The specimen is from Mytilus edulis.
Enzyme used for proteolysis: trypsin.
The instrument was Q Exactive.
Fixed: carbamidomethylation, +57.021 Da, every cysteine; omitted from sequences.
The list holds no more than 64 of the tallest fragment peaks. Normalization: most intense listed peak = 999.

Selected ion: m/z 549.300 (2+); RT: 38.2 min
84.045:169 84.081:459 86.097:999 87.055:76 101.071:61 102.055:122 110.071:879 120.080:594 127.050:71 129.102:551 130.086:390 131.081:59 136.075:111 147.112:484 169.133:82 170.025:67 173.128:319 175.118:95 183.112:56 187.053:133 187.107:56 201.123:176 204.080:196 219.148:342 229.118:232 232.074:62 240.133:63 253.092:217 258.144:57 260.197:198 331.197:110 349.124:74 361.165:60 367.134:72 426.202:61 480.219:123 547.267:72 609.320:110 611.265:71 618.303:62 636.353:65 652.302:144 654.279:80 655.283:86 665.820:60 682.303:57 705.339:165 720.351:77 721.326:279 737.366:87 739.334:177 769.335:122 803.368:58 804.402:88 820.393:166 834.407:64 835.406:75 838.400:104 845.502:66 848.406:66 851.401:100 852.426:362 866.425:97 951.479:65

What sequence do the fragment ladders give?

The uncharged mass of the precursor at m/z 549.300 (2+) is 1096.585 Da.

y ladder from the C-terminus, baseline water + proton = 19.018:
y1 147.112: +128.094 = K
y2 260.197: +113.085 = L/I
y(n) 845.502: +585.305 = a gap of unknown composition
Intact peptide (MH+) less the final y ion: 252.09 = a gap that could be D + H

b-ion ladder, read starting at the N-terminus, from a single proton (1.007):
b2 253.092: +252.085 = a gap that could be D + H
b3 367.134: +114.042 = N
b4 480.219: +113.085 = L/I
b6 652.302: +172.083 = a gap that could be A + T
b7 739.334: +87.032 = S
b8 838.400: +99.066 = V
b9 951.479: +113.079 = L/I
Last b -> MH+ - H2O (whole peptide): 128.10 = K

Combined: [252.085 Da]NL[172.083 Da]SVLK. These steps give only the mass of each gap. Leu and Ile weigh the same, so both are written L.

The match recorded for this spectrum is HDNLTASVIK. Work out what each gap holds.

The gap of 252.085 is HD, calculated 252.086.
The gap of 172.083 is TA, calculated 172.085.
Total: 1096.588 Da calculated, 1096.585 Da from the precursor.

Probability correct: 99%
Labelled peaks:
  84.081 imm(K-NH3)
  86.097 imm(L/I)
  87.055 imm(N)
  110.071 imm(H)
  129.102 y1-H2O+
  130.086 y1-NH3+
  147.112 y1+
  187.107 internal SV
  240.133 internal ASV-H2O
  253.092 b2+
  258.144 internal ASV
  260.197 y2+
  349.124 b3-H2O+
  361.165 b7-H2O++
  367.134 b3+
  480.219 b4+
  652.302 b6+
  721.326 b7-H2O+
  739.334 b7+
  820.393 b8-H2O+
  838.400 b8+
  845.502 y8+
  951.479 b9+